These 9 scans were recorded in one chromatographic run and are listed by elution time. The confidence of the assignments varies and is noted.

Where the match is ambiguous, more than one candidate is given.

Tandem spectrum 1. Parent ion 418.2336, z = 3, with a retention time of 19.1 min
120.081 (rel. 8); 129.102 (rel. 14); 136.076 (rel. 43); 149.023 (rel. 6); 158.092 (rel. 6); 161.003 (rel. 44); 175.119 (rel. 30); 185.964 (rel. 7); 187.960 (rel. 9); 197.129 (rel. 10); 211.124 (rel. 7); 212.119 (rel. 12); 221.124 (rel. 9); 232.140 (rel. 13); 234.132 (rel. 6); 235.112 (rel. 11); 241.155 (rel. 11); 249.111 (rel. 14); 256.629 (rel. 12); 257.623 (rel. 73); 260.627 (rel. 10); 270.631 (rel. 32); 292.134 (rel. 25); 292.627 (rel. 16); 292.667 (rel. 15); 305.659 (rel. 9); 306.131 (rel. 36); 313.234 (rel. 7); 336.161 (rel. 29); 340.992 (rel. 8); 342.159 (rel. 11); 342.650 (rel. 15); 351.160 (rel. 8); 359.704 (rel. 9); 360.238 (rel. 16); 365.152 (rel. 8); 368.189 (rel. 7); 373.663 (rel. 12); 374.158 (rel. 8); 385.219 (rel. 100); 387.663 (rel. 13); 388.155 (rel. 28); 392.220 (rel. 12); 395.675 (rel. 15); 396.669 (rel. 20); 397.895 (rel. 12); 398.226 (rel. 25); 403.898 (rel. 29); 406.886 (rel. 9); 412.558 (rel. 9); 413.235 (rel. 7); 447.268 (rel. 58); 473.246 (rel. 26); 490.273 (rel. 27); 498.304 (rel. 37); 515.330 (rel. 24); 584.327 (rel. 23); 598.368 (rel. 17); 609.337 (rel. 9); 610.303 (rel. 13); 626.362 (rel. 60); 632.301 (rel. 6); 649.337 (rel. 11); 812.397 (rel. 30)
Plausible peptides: unknown

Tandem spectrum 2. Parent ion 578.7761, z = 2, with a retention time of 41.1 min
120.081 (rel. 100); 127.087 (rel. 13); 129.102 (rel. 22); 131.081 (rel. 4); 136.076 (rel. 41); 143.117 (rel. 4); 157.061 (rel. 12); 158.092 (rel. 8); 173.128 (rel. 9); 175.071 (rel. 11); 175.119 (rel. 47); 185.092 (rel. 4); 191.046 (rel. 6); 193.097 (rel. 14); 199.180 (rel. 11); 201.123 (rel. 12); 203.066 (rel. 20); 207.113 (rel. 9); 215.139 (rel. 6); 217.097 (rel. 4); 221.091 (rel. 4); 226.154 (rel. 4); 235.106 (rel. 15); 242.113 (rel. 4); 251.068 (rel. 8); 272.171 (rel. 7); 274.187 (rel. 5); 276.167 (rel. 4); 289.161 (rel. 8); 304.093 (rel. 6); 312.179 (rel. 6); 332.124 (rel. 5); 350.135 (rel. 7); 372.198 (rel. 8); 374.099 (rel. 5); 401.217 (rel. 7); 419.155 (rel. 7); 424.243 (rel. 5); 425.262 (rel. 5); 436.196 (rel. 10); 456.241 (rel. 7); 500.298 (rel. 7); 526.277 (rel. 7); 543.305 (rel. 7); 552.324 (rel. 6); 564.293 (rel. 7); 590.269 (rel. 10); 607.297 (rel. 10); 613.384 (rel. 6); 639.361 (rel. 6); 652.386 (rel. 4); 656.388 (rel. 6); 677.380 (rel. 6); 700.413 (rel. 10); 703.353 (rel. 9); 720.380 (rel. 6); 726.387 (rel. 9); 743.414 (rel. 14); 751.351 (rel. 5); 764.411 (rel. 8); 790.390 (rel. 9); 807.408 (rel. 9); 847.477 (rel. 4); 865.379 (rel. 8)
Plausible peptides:
- SDFSLK(carb)M(ox)NR: fairly confident
Modified residues: carbamylation on K6 and oxidation on M7
Mass error: +2.9 ppm
Explained intensity: 52%
What each peak is:
175.119	y1
289.161	y2
436.196	y3
607.297	y4
720.380	y5
807.408	y6
203.066	b2
350.135	b3
158.092	y1-NH3
372.198	y3-CH4SO
590.269	y4-NH3
656.388	y5-CH4SO
743.414	y6-CH4SO
790.390	y6-NH3
332.124	b3-H2O
419.155	b4-H2O
175.071	a2
173.128	internal SL-CO
201.123	internal SL
207.113	internal FS-CO
217.097	internal FS-H2O
235.106	internal FS
120.081	Imm-F

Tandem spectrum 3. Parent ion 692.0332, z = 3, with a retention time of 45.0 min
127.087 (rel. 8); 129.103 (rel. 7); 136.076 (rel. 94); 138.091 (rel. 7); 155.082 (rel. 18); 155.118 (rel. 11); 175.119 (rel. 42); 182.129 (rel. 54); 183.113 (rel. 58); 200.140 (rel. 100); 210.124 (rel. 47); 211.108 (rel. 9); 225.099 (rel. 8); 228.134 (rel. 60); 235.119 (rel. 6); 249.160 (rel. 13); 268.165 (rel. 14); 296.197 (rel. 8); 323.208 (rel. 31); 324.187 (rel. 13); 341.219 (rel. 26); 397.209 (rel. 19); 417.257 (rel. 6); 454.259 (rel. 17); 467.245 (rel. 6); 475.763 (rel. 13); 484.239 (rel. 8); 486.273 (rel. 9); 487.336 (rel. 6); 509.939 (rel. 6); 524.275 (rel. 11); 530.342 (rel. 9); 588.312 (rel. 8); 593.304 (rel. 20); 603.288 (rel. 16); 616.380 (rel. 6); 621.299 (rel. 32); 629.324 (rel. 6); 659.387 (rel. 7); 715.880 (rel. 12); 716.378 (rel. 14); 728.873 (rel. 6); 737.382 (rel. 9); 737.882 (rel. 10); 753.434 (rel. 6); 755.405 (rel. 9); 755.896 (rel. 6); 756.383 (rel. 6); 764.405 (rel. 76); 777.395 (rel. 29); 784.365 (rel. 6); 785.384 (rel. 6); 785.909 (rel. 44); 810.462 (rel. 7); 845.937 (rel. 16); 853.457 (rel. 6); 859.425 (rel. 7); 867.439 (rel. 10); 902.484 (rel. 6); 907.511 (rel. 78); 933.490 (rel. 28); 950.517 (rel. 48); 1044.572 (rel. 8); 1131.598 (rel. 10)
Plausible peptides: unknown

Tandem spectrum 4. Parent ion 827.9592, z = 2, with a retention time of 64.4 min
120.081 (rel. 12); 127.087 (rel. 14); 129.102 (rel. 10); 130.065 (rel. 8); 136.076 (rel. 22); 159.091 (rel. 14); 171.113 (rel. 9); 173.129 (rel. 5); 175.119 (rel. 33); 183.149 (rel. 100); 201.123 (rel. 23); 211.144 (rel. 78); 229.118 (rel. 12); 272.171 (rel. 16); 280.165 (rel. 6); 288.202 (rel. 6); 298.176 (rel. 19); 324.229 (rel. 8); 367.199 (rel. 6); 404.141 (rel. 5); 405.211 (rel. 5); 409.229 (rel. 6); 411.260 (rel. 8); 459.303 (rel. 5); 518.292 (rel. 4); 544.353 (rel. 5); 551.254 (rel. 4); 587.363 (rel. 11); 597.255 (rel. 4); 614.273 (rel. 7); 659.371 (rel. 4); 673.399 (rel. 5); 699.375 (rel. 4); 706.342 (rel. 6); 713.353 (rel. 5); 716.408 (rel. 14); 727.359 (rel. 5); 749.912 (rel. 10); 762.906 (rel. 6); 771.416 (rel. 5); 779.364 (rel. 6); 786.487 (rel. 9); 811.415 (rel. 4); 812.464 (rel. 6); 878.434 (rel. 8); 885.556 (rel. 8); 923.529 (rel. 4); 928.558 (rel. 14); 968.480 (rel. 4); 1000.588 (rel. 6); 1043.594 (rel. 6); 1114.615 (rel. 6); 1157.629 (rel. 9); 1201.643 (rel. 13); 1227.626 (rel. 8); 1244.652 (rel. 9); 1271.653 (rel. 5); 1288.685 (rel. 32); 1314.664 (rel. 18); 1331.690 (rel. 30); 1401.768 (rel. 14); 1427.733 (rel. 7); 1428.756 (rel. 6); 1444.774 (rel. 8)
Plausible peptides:
- IPISSNDVIEQK(carb)LR: fairly confident
Modified residues: carbamylation on K12
Mass error: -0.7 ppm
Explained intensity: 58%
What each peak is:
175.119	y1
288.202	y2
459.303	y3
587.363	y4
716.408	y5
928.558	y7
1043.594	y8
1157.629	y9
1244.652	y10
1331.690	y11
1444.774	y12
771.416	y13^2
211.144	b2
324.229	b3
411.260	b4
727.359	b7
699.375	y5-NH3
812.464	y6-NH3
1227.626	y10-NH3
1314.664	y11-NH3
762.906	y13-NH3^2
183.149	a2
173.129	internal IS-CO
201.123	internal IS
280.165	internal PIS-H2O
298.176	internal PIS
404.141	internal SSND

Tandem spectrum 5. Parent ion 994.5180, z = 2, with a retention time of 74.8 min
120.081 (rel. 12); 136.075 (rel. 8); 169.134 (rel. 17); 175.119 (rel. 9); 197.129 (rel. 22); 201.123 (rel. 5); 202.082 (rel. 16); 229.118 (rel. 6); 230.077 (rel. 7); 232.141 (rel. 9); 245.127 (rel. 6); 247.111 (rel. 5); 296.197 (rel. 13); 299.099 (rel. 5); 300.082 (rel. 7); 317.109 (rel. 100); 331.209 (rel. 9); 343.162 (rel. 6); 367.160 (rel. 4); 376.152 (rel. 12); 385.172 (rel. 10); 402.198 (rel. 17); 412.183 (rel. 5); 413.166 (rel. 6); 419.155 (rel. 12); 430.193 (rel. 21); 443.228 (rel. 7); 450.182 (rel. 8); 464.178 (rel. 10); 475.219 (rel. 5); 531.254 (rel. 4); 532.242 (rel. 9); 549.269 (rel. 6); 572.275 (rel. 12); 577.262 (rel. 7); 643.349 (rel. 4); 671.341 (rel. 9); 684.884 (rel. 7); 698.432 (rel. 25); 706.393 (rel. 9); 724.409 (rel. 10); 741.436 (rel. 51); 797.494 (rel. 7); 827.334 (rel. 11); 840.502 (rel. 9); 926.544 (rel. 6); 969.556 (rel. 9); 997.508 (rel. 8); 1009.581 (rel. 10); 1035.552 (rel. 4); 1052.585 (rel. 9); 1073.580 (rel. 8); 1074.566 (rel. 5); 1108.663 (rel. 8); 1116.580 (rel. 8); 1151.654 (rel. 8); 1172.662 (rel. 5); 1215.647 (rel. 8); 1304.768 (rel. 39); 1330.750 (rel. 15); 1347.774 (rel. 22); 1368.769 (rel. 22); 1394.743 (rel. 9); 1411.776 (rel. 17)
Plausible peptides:
- SNDLFPVVM(ox)EVPAAK(carb)VGR: fairly confident
Modified residues: oxidation on M9 and carbamylation on K15
Mass error: +0.9 ppm
Explained intensity: 67%
What each peak is:
175.119	y1
232.141	y2
331.209	y3
741.436	y7
840.502	y8
969.556	y9
1116.580	y10
1215.647	y11
1411.776	y13
706.393	y13^2
202.082	b2
317.109	b3
430.193	b4
577.262	b5
724.409	y7-NH3
1052.585	y10-CH4SO
1151.654	y11-CH4SO
1347.774	y13-CH4SO
1394.743	y13-NH3
299.099	b3-H2O
300.082	b3-NH3
412.183	b4-H2O
413.166	b4-NH3
402.198	a4
549.269	a5
169.134	internal PV-CO
197.129	internal PV
201.123	internal DL-CO
229.118	internal DL
230.077	internal ND
245.127	internal FP
247.111	internal VM(ox)
296.197	internal PVV
343.162	internal NDL
376.152	internal VM(ox)E
475.219	internal VVM(ox)E
572.275	internal PVVM(ox)E
671.341	internal PVVM(ox)EV
120.081	Imm-F

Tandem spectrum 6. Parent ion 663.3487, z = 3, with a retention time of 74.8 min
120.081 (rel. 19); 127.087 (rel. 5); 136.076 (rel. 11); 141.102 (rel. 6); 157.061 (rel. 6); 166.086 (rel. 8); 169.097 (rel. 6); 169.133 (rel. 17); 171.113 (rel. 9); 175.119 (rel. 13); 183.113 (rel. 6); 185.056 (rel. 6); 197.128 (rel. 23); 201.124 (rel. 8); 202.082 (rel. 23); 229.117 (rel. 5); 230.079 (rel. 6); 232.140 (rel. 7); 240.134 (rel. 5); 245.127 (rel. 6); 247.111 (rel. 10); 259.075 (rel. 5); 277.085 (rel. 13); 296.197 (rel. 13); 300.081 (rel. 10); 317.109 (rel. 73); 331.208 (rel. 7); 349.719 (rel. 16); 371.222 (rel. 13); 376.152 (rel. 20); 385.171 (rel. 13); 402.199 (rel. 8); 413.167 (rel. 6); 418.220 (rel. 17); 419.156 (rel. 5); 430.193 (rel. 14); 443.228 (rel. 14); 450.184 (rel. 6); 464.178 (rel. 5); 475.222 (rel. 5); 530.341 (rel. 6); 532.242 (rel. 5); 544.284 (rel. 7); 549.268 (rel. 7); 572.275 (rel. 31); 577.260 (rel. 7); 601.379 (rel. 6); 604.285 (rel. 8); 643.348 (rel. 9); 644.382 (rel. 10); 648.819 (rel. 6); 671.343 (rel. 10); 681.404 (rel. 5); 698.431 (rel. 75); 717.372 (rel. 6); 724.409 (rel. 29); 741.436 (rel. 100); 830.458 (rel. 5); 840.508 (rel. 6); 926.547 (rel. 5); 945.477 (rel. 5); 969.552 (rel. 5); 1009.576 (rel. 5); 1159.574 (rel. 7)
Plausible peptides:
- SNDLFPVVM(ox)EVPAAK(carb)VGR: tentative
What each peak is:
175.119	y1
232.140	y2
331.208	y3
644.382	y6
741.436	y7
371.222	y7^2
840.508	y8
969.552	y9
202.082	b2
317.109	b3
430.193	b4
577.260	b5
724.409	y7-NH3
185.056	b2-NH3
300.081	b3-NH3
413.167	b4-NH3
402.199	a4
549.268	a5
141.102	internal PA-CO
169.097	internal PA
169.133	internal PV-CO
197.128	internal PV
201.124	internal DL-CO
229.117	internal DL
230.079	internal ND
240.134	internal PAA
245.127	internal FP
247.111	internal VM(ox)
259.075	internal M(ox)E-H2O
277.085	internal M(ox)E
296.197	internal PVV
376.152	internal VM(ox)E
475.222	internal VVM(ox)E
572.275	internal PVVM(ox)E
671.343	internal PVVM(ox)EV
120.081	Imm-F

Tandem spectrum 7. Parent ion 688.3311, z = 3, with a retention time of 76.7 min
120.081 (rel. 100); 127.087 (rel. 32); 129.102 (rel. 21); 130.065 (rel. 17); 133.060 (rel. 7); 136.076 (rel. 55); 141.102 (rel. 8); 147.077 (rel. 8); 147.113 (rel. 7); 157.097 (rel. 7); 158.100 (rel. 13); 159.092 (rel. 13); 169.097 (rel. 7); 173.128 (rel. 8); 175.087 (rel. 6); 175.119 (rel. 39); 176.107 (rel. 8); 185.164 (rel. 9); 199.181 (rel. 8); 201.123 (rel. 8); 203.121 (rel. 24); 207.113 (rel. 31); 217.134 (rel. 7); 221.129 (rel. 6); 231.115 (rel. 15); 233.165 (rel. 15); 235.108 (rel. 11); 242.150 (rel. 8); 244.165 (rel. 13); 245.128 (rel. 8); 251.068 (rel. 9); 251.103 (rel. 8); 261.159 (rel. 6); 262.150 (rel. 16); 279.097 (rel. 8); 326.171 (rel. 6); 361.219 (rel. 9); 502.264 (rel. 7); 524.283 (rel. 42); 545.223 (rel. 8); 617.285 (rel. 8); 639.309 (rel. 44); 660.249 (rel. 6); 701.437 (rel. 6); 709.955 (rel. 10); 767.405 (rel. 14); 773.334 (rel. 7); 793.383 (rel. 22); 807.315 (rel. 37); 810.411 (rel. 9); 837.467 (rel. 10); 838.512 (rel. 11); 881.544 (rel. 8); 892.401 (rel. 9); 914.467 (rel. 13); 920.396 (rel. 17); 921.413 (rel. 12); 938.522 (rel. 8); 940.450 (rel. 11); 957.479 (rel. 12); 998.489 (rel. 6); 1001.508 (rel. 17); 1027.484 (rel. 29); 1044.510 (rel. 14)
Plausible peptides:
- FPSSSGEDLVSFK(carb)DYVSR: fairly confident
Modified residues: carbamylation on K13
Mass error: +3.4 ppm
Explained intensity: 56%
What each peak is:
175.119	y1
262.150	y2
361.219	y3
524.283	y4
639.309	y5
810.411	y6
957.479	y7
1044.510	y8
245.128	b2
807.315	b8
920.396	b9
793.383	y6-NH3
940.450	y7-NH3
1027.484	y8-NH3
217.134	a2
892.401	a9
207.113	internal SF-CO
235.108	internal SF
251.103	internal DY-CO
279.097	internal DY
545.223	internal PSSSGE
120.081	Imm-F
136.076	Imm-Y

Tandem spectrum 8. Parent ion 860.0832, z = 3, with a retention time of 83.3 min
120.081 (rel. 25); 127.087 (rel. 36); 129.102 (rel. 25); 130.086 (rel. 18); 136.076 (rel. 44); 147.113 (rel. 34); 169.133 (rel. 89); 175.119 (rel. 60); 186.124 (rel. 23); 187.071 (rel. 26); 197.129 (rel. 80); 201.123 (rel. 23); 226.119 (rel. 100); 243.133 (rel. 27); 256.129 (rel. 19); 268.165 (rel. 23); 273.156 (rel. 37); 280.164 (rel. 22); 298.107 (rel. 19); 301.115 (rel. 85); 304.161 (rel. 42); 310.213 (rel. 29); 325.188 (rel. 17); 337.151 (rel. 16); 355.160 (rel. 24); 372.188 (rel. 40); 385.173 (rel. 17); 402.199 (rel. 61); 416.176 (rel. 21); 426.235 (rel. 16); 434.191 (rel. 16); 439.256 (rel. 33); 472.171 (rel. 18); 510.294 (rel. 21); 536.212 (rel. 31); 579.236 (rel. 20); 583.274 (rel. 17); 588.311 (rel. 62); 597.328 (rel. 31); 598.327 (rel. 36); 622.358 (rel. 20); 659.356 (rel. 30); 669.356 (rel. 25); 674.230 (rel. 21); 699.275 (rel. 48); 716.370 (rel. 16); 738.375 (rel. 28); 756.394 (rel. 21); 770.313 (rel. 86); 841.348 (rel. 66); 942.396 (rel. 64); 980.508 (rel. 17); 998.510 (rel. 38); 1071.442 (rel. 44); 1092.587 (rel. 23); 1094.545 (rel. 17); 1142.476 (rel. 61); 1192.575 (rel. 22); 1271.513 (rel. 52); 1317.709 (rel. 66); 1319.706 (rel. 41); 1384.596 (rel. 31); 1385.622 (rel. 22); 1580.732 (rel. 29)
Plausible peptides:
- TK[+43.0058]EPVASIEPVLEAETAAYCEER: doubtful
What each peak is:
175.119	y1
304.161	y2
536.212	y4
699.275	y5
770.313	y6
841.348	y7
942.396	y8
1071.442	y9
1142.476	y10
1271.513	y11
1384.596	y12
1580.732	y14
273.156	b2
402.199	b3
598.327	b5
669.356	b6
756.394	b7
998.510	b9
416.176	y3-NH3
256.129	b2-NH3
385.173	b3-NH3
738.375	b7-H2O
426.235	b8-H2O^2
980.508	b9-H2O
169.133	internal PV-CO
197.129	internal PV
201.123	internal SI
243.133	internal IE
268.165	internal PVA
310.213	internal PVL
439.256	internal IEPV
510.294	internal PVLEA
136.076	Imm-Y

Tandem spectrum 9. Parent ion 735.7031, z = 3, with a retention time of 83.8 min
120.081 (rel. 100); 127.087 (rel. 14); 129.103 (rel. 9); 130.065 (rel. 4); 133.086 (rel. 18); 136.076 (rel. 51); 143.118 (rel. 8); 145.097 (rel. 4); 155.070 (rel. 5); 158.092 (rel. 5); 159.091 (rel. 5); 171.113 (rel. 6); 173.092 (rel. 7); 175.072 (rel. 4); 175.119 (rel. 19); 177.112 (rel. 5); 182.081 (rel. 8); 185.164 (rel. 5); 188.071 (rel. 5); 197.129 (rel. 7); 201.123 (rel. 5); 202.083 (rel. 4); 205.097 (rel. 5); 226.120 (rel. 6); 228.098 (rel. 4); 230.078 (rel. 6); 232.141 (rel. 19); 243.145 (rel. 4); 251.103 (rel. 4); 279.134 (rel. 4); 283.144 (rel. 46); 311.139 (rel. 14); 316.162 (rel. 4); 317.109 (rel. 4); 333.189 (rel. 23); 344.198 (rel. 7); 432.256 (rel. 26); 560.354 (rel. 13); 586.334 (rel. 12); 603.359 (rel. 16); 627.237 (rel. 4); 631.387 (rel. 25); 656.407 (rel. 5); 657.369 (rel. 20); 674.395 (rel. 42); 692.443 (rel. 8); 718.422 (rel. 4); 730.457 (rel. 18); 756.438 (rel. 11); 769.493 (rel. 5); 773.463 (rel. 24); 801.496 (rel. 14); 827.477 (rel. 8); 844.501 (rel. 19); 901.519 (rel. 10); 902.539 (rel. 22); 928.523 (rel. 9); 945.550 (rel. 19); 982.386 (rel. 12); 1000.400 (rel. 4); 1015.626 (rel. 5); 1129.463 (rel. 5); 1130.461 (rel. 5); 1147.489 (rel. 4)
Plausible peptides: not identified

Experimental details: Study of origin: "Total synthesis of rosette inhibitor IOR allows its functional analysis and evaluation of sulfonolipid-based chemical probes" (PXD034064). Enzyme used for proteolysis: trypsin.